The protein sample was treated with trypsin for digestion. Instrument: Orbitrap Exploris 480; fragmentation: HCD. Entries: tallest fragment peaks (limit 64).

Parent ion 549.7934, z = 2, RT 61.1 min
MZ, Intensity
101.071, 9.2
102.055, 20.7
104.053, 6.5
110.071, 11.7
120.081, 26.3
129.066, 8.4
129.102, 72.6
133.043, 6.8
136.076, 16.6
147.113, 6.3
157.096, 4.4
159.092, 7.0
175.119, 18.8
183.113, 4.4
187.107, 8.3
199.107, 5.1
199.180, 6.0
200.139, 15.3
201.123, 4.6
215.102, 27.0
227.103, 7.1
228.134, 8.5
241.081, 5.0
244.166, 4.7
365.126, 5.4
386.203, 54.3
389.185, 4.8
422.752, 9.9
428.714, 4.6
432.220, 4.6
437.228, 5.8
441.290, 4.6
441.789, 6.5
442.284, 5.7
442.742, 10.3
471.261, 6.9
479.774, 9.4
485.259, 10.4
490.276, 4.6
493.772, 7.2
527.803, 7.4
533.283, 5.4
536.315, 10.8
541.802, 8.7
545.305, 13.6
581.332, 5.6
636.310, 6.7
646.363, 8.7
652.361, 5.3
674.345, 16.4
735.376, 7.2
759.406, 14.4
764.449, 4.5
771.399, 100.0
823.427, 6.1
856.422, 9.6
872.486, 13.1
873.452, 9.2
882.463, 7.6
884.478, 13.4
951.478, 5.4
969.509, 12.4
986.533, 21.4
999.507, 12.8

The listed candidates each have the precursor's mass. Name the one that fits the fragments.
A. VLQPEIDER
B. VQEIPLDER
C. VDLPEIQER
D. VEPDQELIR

C, i.e. VDLPEIQER. The b and y ions that match come to 2 for A, 3 for B, 10 for C and 2 for D.

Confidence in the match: high
Peak assignments:
ion	m/z
Q immonium	101.071
E immonium	102.055
y1	175.119
a2	187.107
b2	215.102
y6(2+)	386.203
y3	432.220
y7(2+)	442.742
y4	545.305
y5	674.345
y6	771.399
y7	884.478
y8	999.507